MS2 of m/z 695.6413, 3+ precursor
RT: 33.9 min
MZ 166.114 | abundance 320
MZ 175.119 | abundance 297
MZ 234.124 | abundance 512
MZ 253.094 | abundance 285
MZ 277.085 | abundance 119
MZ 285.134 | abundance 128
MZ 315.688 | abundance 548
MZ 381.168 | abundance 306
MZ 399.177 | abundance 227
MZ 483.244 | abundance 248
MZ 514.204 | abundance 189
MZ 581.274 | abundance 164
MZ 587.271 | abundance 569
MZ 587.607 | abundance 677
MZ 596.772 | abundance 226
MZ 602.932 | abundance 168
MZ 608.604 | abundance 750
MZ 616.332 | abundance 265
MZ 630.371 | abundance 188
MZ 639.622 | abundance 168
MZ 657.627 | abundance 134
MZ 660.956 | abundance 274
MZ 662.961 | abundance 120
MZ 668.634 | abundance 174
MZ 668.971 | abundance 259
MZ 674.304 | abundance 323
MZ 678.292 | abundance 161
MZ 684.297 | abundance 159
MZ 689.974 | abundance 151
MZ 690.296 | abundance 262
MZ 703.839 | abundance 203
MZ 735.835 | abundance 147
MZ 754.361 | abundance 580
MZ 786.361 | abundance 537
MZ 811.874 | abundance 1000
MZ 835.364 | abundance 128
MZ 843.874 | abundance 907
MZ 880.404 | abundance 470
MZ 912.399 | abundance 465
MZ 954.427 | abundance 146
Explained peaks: 175.119: y_1, 166.114: y_2++, 630.371: y_5, 315.688: y_5++, 483.244: y_8++, 735.835: y_13++, 786.361: y_14++, 843.874: y_15++, 912.399: y_16++, 608.604: y_16+++, 657.627: y_17+++, 399.177: b_3, 514.204: b_4, 703.839: y_13-CH4SO++, 754.361: y_14-CH4SO++, 811.874: y_15-CH4SO++, 835.364: y_15-NH3++, 880.404: y_16-CH4SO++, 381.168: b_3-H2O, 234.124: a_2
Putative IDs:
- NFHDTTGAM[Oxidation]EGYDAVERR (confidence 90%)
Modified residues: oxidation on M9
Elemental formula: C86H129N27O32S
Matched intensity: 63%
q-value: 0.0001
Measured neutral mass: 2083.902 Da

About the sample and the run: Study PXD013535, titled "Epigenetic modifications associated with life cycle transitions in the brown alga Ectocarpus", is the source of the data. Sample from Ectocarpus siliculosus. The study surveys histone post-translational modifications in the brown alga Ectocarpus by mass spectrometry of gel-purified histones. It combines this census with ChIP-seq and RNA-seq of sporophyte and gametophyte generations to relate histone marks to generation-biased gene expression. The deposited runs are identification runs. The sample: strain: Ec32; material: histones from isolated nuclei; extract: acid-extracted histones, SDS-PAGE gel band, protease digest. Cleaved with trypsin. Run on Q Exactive HF-X, fragmented with HCD.